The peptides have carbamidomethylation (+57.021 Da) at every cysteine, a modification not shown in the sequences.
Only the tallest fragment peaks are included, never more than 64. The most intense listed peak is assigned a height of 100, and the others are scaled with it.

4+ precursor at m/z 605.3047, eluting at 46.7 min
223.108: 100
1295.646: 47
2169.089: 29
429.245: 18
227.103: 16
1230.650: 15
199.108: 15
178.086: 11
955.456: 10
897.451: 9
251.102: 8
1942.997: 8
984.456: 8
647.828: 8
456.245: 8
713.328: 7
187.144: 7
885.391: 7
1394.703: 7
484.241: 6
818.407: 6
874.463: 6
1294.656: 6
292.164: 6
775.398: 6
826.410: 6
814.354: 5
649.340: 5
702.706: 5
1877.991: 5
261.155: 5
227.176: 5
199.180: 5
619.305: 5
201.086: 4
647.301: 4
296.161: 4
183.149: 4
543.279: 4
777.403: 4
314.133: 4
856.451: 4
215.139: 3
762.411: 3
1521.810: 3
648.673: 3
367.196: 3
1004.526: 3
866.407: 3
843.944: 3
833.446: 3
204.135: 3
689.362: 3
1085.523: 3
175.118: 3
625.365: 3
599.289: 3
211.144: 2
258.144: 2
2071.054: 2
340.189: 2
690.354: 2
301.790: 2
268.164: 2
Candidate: SYPESGLYKVPLEHEM[+15.9949]LPAGGK (near certain)
PTMs: oxidation on M16; Elemental formula: C109H168N26O34S; Error: -1.7 ppm; Explained intensity: 41%; Protein's organism: Sordaria macrospora; Precursor neutral mass: 2417.190 Da
Peaks accounted for: 223.11 a2, 429.25 y5, 1230.65 y12-CH4SO, 955.46 y9, 251.10 b2, 647.83 y12^2, 484.24 int PESGL, 818.41 y8, 1294.66 y12, 261.16 y3, 647.30 int PESGLY, 314.13 int PES, 1521.81 y14, 204.14 y2, 689.36 y7, 625.37 y7-CH4SO, 258.14 int SGL, 2071.05 y19, 340.19 int PLE

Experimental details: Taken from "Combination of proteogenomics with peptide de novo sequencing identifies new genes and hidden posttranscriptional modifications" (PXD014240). This one is from Sordaria macrospora. Sample conditions: strain: R19027 (wild type); genotype: wild type; genome: PRJNA391581; material: mycelium; time: 7 days; medium: BMM liquid medium; method: trypsin digestion, pH 8. Peptides were produced with trypsin as the protease.